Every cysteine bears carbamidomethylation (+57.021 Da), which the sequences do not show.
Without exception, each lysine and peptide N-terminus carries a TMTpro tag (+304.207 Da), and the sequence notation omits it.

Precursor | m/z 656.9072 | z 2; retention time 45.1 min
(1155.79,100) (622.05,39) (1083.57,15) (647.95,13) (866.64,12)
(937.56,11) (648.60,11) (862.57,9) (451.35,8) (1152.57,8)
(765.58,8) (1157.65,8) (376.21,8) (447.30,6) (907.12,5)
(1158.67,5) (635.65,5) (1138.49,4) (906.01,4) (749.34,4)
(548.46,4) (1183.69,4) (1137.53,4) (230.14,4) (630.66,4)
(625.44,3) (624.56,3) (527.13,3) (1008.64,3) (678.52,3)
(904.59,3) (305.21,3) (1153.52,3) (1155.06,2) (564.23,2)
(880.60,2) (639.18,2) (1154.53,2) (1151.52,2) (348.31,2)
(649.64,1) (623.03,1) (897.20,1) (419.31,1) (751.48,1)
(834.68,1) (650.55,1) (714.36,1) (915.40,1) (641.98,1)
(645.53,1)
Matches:
1. AATSNLK (confidence 99%)
Mass error: -0.7 ppm | Share of listed intensity explained: 26% | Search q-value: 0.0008 | Precursor neutral mass: 1311.800 Da | Stretches of unproven order: none
Ions assigned: y1+ +K at 451.35 | y3+ +NL at 678.52 | y4+ +S at 765.58 | y5+ +T at 866.64 | y6+ +A at 937.56 | b1+ +A at 376.21 | b2+ +A at 447.30 | b3+ +T at 548.46 | b4+ +S at 635.65 | b5+ +N at 749.34 | b6+ +L at 862.57 | prec-H2O++ at 647.95

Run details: The biological material was derived from Mus musculus. Sample conditions: material: retina; mixed conditions: nine mouse strains at 4, 12 and 18 months, both sexes, plus pooled carrier channel. The peptides result from digestion with trypsin. These are CID spectra acquired on Orbitrap Eclipse. MS2 resolution: low (0.5 m/z tolerance).